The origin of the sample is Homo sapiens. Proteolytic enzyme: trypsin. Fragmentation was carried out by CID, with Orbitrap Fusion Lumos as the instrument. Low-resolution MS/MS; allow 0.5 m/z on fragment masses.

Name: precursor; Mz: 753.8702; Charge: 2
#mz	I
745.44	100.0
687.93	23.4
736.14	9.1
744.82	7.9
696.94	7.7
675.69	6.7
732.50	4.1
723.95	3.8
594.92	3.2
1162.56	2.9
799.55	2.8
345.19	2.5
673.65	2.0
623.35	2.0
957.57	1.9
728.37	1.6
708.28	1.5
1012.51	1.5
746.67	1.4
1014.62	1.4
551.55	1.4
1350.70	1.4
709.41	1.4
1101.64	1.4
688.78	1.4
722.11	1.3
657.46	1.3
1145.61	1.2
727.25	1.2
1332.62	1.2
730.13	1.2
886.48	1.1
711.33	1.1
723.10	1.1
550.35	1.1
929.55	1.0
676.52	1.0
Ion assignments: 1162.56 is y13, 345.19 is b1, 799.55 is b6, 886.48 is b7, 957.57 is b8, 1014.62 is b9, 1101.64 is b10, 594.92 is b11²⁺, 623.35 is b12²⁺, 687.93 is b13²⁺, 744.82 is prec-H2O²⁺
Peptide matches: {"(tmt)-DRGVAASAGSSGEN": "99%"}
Mods: a TMT 6/10/11-plex tag on the N-terminus; Theoretical neutral mass: 1505.7273 Da; Precursor mass error: -1.0 ppm; Measured neutral mass: 1505.726 Da; Order not shown by the fragments: R2-A6